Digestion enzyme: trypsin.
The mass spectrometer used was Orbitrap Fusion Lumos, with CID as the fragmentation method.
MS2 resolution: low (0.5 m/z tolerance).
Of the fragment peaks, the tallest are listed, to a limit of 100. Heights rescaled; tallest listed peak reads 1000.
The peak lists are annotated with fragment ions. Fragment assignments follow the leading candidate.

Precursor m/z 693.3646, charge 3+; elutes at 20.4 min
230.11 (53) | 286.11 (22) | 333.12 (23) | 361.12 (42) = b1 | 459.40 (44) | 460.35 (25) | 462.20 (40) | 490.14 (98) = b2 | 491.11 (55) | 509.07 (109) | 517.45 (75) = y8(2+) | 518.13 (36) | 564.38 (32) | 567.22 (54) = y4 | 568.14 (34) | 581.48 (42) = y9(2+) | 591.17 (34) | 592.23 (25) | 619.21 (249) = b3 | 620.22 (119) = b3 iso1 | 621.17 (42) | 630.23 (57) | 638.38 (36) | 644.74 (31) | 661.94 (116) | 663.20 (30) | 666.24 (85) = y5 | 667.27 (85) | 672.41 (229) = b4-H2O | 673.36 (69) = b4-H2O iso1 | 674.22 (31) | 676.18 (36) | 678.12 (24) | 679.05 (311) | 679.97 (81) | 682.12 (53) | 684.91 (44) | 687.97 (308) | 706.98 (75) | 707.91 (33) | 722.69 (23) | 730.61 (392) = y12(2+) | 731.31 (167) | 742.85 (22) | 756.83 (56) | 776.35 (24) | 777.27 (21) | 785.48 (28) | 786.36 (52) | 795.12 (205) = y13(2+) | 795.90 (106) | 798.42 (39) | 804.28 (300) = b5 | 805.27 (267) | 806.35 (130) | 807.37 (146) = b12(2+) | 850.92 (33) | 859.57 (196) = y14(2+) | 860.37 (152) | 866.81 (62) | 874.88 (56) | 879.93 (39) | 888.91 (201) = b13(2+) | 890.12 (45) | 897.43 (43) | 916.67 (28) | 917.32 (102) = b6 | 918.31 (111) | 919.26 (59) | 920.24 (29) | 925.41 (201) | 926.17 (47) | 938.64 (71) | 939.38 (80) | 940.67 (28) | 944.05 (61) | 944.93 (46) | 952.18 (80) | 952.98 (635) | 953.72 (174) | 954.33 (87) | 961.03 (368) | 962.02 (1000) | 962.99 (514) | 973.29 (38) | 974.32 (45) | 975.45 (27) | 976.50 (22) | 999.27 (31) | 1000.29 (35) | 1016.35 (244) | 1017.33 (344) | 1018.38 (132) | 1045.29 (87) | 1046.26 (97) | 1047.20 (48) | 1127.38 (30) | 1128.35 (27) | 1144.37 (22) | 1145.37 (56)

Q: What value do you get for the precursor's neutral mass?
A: 2077.072 Da, i.e. (m/z − 1.00728) × 3.

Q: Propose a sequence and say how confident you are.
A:
1) [TMT6plex]-MEEANIQPNRVTYQR	99%

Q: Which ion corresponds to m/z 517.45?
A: Peak m/z 517.45 -> y8(2+): the last 8 residues (PNRVTYQR), charge 2+.

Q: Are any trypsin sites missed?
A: Yes, 1: after R10.